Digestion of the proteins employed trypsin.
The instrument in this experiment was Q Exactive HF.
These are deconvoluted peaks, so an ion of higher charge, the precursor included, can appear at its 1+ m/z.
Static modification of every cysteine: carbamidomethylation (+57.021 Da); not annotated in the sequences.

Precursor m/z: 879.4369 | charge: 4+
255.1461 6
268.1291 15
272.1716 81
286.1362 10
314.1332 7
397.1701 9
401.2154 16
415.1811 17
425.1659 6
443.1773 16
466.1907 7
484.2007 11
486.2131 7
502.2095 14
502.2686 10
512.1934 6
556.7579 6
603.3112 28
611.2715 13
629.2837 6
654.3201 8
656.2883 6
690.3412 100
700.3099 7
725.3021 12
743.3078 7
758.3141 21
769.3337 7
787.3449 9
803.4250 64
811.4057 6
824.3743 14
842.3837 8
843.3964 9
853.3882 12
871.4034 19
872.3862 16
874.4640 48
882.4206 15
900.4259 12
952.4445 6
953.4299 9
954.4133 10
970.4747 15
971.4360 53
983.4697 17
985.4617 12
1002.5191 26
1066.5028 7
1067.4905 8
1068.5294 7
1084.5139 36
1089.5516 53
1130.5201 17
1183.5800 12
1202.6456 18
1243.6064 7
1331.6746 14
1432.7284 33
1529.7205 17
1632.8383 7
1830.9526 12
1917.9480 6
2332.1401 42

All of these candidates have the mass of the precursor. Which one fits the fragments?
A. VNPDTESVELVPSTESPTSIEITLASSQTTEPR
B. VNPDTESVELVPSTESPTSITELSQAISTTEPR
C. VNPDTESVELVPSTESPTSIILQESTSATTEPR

B, which is VNPDTESVELVPSTESPTSITELSQAISTTEPR.

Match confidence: confident
Matched peaks:
y2-NH3: 255.1461
y2: 272.1716
int PDT: 314.1332
y3: 401.2154
int PSTE: 415.1811
int PDTE: 443.1773
y4: 502.2686
y5: 603.3112
b6: 656.2883
y6: 690.3412
b7-H2O: 725.3021
b7: 743.3078
y7: 803.4250
b8-H2O: 824.3743
b8: 842.3837
y8: 874.4640
b9-H2O: 953.4299
b9-NH3: 954.4133
b9: 971.4360
y9: 1002.5191
b10-H2O: 1066.5028
b10-NH3: 1067.4905
b10: 1084.5139
y10: 1089.5516
b11: 1183.5800
y11: 1202.6456
y12: 1331.6746
y13: 1432.7284
y15: 1632.8383
y17: 1830.9526
y18: 1917.9480
y22: 2332.1401